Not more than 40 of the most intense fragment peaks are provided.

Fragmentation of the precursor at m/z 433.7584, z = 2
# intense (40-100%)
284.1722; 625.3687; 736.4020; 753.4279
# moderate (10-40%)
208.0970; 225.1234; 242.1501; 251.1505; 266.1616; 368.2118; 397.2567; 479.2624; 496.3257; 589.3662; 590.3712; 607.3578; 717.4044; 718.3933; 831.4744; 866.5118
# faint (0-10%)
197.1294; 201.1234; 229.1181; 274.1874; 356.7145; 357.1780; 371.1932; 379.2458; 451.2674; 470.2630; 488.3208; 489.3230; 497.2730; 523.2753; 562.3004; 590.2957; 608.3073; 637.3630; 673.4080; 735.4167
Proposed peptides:
1) LQEVLHK (confidence 0.99)
Modified residues: none
Formula: C39H67N11O11
Theoretical neutral mass: 865.5022 Da
Error: +0.1 ppm
Protein: Transcription elongation factor SPT6 (SPT6, P23615)
Residues: 827-833
Taxon: Saccharomyces cerevisiae
Observed mass: 865.502 Da
Stretches of unproven order: H6-K7
Fragment assignments: [(284.17, "y2"), (397.26, "y3"), (496.33, "y4"), (625.37, "y5"), (753.43, "y6"), (242.15, "b2"), (371.19, "b3"), (470.26, "b4"), (266.16, "y2-H2O"), (379.25, "y3-H2O"), (607.36, "y5-H2O"), (735.42, "y6-H2O"), (736.40, "y6-NH3"), (368.21, "y6-H2O++"), (225.12, "b2-NH3"), (866.51, "precursor"), (201.12, "internal EV-CO"), (229.12, "internal EV"), (251.15, "internal LH"), (357.18, "internal QEV"), (479.26, "internal EVLH")]

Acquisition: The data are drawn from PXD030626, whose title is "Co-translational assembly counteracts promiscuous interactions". Biological source: Saccharomyces cerevisiae. Experimental condition: material: affinity pull-down eluate. The digest was prepared with trypsin. Recorded on Orbitrap Fusion Lumos. The peak lists were processed by MaxQuant, which moves fragments of known charge to their 1+ m/z.